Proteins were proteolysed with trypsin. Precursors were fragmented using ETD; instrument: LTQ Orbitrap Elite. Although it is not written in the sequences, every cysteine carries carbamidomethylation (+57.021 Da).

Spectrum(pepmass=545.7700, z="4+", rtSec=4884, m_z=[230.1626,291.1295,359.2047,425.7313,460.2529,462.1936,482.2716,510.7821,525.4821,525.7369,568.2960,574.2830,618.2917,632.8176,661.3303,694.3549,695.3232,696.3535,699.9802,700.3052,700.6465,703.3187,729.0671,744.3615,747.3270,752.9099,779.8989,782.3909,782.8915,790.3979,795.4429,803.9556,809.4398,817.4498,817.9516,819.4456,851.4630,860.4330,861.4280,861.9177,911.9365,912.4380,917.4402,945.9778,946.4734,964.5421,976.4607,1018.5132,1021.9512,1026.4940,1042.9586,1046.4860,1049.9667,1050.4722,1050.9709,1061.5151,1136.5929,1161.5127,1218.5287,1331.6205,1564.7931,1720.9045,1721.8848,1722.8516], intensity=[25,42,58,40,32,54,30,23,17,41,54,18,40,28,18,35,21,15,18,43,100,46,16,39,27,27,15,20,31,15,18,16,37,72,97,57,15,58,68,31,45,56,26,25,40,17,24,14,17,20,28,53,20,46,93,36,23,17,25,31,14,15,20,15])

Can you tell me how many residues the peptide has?
Its length is 20 residues.

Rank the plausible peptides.
ESGNGRELGEDGLRAYTEVK, almost certain

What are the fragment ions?
* 230.1626 = z2
* 291.1295 = c3
* 359.2047 = z3
* 425.7313 = z7++
* 460.2529 = z4
* 462.1936 = c5
* 482.2716 = z8++
* 510.7821 = z9++
* 568.2960 = z10++
* 618.2917 = c6
* 632.8176 = z11++
* 661.3303 = z12++
* 694.3549 = z6
* 744.3615 = c14++
* 782.3909 = z14++
* 782.8915 = z14++ iso1
* 851.4630 = z7+H
* 911.9365 = c17++
* 912.4380 = c17++ iso1
* 917.4402 = c9
* 945.9778 = z17++
* 946.4734 = z17++ iso1
* 964.5421 = z8+H
* 976.4607 = c18++
* 1046.4860 = c10
* 1136.5929 = z10+H
* 1161.5127 = c11
* 1218.5287 = c12
* 1331.6205 = c13
* 1564.7931 = z14+H